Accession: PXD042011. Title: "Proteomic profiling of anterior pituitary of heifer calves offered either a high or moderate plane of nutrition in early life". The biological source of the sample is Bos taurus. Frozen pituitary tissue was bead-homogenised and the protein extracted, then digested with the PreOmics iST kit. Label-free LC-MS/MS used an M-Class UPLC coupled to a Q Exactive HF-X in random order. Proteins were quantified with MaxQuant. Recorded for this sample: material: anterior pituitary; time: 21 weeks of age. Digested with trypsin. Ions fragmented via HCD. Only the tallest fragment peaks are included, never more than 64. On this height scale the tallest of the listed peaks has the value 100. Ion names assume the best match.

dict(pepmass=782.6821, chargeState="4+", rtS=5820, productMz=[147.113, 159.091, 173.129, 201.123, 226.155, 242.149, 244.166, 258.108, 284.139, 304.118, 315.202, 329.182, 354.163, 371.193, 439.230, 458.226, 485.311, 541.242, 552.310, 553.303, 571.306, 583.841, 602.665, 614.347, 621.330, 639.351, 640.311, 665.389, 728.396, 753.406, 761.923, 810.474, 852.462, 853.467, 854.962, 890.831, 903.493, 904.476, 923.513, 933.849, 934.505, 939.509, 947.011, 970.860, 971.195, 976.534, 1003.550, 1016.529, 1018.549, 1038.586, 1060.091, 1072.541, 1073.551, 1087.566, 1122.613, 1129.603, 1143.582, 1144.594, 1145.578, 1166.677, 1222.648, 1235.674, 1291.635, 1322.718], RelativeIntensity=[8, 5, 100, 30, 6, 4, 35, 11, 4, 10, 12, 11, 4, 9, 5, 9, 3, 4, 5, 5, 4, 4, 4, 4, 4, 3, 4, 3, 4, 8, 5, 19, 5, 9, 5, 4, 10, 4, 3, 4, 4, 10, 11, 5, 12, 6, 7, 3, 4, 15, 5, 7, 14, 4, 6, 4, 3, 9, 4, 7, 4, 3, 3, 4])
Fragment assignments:
m/z 147.113: y1
m/z 159.091: imm. W
m/z 173.129: a2
m/z 201.123: b2
m/z 226.155: y2-H2O
m/z 242.149: LQ internal
m/z 244.166: y2
m/z 258.108: QE internal
m/z 284.139: PW internal
m/z 315.202: y3
m/z 329.182: b3
m/z 371.193: LQE internal
m/z 439.230: LSTH internal
m/z 458.226: b4
m/z 485.311: y5
m/z 541.242: PWGAE internal
m/z 553.303: b5-H2O
m/z 571.306: b5
m/z 583.841: y11^2
m/z 602.665: y17^3
m/z 614.347: y6
m/z 640.311: PWGAEV internal
m/z 753.406: b7-H2O
m/z 761.923: y15^2
m/z 810.474: y8
m/z 854.962: y16^2
m/z 890.831: y25^3
m/z 903.493: y17^2
m/z 933.849: y26^3
m/z 939.509: y9
m/z 947.011: y18^2
m/z 976.534: y27^3
m/z 1003.550: y19^2
m/z 1038.586: y10
m/z 1060.091: y20^2
m/z 1122.613: b10
m/z 1166.677: y11
m/z 1222.648: y23^2
m/z 1322.718: b12
Candidate: SLQELLSTHLLSPWGAEVKVEPVEAVAPK
Certainty: 99%
Modified residues: none
Formula: C143H231N35O43
Monoisotopic mass: 3126.6965 Da
Error: +0.9 ppm
Bonds covered: 20 of 28
From protein: Poly [ADP-ribose] polymerase (PARP1, A0A3Q1MVZ1)
Residues: 470-498
Protein's organism: Bos taurus